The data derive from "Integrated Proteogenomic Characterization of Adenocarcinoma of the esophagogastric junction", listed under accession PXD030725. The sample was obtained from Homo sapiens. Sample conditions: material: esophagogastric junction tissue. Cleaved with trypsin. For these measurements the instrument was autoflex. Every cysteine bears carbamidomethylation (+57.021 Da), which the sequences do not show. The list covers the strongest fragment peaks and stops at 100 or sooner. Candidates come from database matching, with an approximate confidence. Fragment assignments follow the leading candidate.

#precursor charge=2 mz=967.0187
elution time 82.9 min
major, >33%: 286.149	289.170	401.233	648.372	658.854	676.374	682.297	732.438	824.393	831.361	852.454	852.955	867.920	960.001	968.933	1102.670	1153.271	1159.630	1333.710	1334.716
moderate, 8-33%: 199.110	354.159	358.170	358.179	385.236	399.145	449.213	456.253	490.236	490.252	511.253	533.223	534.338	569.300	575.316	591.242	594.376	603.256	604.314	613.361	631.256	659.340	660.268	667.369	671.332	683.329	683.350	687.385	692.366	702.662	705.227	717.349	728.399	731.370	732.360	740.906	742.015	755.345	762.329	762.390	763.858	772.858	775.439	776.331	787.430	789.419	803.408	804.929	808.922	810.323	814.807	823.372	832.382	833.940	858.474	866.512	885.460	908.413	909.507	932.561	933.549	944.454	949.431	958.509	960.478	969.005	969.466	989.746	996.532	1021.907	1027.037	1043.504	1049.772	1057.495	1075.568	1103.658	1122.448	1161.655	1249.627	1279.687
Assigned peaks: 732.44 [y6+] | 932.56 [y8+ +SI] | 1102.67 [y10+ +LG] | 909.51 [y16++] | 631.26 [b5+] | 831.36 [b7+ +SI] | 944.45 [b8+ +L] | 958.51 [precursor-NH3++]
ID: DEKEESILGSIPLLSFR, very likely
Calculated mass: 1932.0204 Da | Bonds covered: 6 of 16 | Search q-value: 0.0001 | Protein's organism: Homo sapiens | Stretches of unproven order: E2-E5, S6-I7, S10-I11, P12-R17